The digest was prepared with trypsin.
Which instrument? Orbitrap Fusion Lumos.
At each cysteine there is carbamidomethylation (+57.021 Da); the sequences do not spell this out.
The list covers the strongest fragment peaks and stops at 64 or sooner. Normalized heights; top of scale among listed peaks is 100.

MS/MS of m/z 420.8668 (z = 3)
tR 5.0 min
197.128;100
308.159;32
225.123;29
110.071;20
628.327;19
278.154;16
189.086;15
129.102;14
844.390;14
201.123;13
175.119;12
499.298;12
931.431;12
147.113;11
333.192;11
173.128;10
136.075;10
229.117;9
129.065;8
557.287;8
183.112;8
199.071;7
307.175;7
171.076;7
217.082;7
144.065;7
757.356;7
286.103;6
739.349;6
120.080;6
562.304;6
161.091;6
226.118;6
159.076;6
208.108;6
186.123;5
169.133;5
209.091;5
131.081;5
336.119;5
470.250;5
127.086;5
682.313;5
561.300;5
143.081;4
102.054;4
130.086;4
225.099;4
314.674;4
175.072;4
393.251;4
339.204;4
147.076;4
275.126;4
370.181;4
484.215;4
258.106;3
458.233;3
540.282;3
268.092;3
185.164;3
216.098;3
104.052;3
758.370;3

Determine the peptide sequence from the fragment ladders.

Precursor: m/z 420.8668; charge: 3+; neutral mass: 1259.579 Da.

y ladder, starting at 19.018 for water plus a proton, read from the C-terminus:
y1 147.113: +128.095 = K
y2 333.192: +186.079 = W
y3 470.250: +137.058 = H
y4 557.287: +87.037 = S
y5 628.327: +71.040 = A
y6 757.356: +129.029 = E
y7 844.390: +87.034 = S
y8 931.431: +87.041 = S
Subtract the last y ion from the whole peptide (MH+): 329.15 = an open gap

From these steps alone: [329.15 Da]SSEASHWK.

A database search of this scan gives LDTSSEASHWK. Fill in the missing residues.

329.15 = LDT (calculated 329.159)
The peptide's calculated mass is 1259.578 Da.

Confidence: 0.99
Ion assignments:
imm(E) 102.054
imm(H) 110.071
y1-H2O 129.102
y1-NH3 130.086
y1 147.113
a2 201.123
b2 229.117
y2 333.192
y6-H2O 2+ 370.181
y3 470.250
y4 557.287
y5 628.327
y6-H2O 739.349
y6 757.356
y7 844.390
y8 931.431